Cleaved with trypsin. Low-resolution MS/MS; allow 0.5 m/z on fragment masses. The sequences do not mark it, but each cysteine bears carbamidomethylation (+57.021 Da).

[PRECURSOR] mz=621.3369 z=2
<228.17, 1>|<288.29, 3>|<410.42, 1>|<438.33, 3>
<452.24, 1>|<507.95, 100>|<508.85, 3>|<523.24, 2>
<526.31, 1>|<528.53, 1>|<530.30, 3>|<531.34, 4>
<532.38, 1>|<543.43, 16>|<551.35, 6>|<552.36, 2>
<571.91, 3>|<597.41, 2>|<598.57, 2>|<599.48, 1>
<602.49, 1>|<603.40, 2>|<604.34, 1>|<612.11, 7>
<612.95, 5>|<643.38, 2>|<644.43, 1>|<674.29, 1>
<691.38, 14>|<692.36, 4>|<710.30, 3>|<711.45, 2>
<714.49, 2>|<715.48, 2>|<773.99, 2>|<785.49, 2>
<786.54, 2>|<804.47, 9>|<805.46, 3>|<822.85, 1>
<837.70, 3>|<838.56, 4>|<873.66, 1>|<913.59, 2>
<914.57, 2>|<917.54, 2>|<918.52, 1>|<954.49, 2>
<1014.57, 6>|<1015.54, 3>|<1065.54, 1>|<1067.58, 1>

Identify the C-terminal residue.
The residue is arginine (R).

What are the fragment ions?
507.95 is y8^2, 543.43 is y9^2, 691.38 is y5, 804.47 is y6, 1014.57 is y8, 551.35 is b6, 692.36 is y5 13C, 531.34 is y4, 288.29 is y2, 1015.54 is y8 13C, 438.33 is b5, 805.46 is y6 13C, 571.91 is y10^2, 917.54 is y7, 552.36 is b6 13C, 532.38 is y4 13C, 918.52 is y7 13C

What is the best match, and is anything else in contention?
VGAPLICNELR
Estimated confidence: almost certain

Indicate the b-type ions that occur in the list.
b5 and b6.

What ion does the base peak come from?
m/z 507.95 is due to y8^2, that is, the last 8 residues (PLICNELR), charge 2+.